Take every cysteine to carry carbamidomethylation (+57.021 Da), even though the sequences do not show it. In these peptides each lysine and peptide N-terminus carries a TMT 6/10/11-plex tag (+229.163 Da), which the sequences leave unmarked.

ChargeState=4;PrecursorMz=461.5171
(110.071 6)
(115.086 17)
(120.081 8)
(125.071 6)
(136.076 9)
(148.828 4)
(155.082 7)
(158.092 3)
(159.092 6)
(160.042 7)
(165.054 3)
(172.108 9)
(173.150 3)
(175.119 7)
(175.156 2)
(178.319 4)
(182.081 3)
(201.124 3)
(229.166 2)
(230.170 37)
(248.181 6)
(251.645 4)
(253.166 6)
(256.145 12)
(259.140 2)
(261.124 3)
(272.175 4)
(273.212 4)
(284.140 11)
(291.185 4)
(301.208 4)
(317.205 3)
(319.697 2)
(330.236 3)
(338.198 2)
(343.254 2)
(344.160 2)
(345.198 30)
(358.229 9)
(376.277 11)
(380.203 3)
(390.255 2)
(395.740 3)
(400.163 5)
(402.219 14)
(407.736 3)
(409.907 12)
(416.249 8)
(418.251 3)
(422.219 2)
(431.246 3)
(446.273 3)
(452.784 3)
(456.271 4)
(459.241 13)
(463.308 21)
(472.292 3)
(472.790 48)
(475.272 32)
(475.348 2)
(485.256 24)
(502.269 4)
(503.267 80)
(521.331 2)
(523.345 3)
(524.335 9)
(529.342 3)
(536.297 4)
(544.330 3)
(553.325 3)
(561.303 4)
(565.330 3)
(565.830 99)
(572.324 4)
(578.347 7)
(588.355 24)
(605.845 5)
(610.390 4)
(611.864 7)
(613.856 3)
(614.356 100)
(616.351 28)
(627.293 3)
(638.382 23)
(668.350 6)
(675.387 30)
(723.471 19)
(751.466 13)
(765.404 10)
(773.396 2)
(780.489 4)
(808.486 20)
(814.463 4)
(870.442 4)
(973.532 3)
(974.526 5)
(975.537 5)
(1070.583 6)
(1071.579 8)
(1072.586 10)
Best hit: N[Deamidated]GTLPWLRPDSK, 0.99
Modifications: deamidation on N1; Chemical formula: C78[13C]8H137N19[15N]2O23; Theoretical neutral mass: 1842.0405 Da; Matched intensity: 63%; Taxon: Homo sapiens; Neutral mass: 1842.039 Da
Marked peaks: 376.277 -> y1; 463.308 -> y2; 675.387 -> y4; 338.198 -> y4^2; 416.249 -> y5^2; 472.790 -> y6^2; 565.830 -> y7^2; 614.356 -> y8^2; 409.907 -> y8^3; 345.198 -> b1; 402.219 -> b2; 503.267 -> b3; 616.351 -> b4; 814.463 -> y5-NH3; 407.736 -> y5-NH3^2; 605.845 -> y8-NH3^2; 485.256 -> b3-H2O; 317.205 -> a1; 475.272 -> a3; 588.355 -> a4; 256.145 -> internal PW-CO; 284.140 -> internal PW; 456.271 -> internal WLR; 553.325 -> internal PWLR; 765.404 -> internal PWLRPD; 159.092 -> imm(W); 230.170 -> tag ion

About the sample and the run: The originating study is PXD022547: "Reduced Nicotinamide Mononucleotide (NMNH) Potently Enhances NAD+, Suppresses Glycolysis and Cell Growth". Sample from Homo sapiens. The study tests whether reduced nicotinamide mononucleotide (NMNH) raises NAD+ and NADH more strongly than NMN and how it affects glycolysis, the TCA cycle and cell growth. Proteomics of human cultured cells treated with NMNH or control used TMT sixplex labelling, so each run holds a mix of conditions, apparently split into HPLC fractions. Sample details: material: cultured cells. Proteins were digested with trypsin. Instrument and fragmentation method: Orbitrap Fusion Lumos, HCD.